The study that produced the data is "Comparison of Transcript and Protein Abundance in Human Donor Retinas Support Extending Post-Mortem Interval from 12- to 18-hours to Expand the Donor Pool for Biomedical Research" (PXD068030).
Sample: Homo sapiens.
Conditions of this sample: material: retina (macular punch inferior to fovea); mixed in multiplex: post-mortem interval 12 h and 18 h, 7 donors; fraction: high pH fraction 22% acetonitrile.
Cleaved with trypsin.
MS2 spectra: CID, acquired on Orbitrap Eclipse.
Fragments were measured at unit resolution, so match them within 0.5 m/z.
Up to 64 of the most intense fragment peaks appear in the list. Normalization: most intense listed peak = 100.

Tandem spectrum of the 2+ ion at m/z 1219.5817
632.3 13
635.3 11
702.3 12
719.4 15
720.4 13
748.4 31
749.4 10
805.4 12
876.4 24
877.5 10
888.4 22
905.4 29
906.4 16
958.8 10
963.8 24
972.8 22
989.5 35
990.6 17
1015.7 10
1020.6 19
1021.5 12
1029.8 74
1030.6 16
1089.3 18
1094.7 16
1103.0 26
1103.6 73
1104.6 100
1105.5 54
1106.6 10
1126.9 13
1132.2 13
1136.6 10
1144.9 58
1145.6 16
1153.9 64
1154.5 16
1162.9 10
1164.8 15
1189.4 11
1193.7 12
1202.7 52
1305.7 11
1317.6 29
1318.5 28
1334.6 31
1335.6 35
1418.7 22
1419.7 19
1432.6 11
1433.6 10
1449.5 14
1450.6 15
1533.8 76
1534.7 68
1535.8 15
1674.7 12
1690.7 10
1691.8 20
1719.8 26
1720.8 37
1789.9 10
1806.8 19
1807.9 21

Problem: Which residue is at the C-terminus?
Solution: Residue: asparagine (N).

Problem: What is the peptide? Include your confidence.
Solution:
#1 [TMTpro]-EGSGIGAIDSNLDWSHNFTN: 0.99

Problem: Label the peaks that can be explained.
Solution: 632.3 is y5, 719.4 is y6, 905.4 is y7, 1334.6 is y11, 1449.5 is y12, 1690.7 is y15, 635.3 is b4, 748.4 is b5, 805.4 is b6, 876.4 is b7, 989.5 is b8, 1104.6 is b9, 1305.7 is b11, 1418.7 is b12, 1533.8 is b13, 1719.8 is b14, 1806.8 is b15, 1029.8 is b17^2+, 1153.9 is b19^2+, 702.3 is y6-NH3, 888.4 is y7-NH3, 1317.6 is y11-NH3, 1432.6 is y12-NH3, 1789.9 is b15-NH3, 749.4 is b5 13C, 877.5 is b7 13C, 906.4 is y7 13C, 990.6 is b8 13C, 1105.5 is b9 13C, 1318.5 is y11-NH3 13C, 1419.7 is b12 13C, 1433.6 is y12-NH3 13C, 1450.6 is y12 13C, 1534.7 is b13 13C, 1807.9 is b15 13C

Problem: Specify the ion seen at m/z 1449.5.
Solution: Assignment for m/z 1449.5: y12, i.e. the last 12 residues (DSNLDWSHNFTN), charge 1+.

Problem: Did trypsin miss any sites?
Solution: No.

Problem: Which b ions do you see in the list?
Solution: b4, b5, b6, b7, b8, b9, b11, b12, b13, b14, b15, b17 and b19.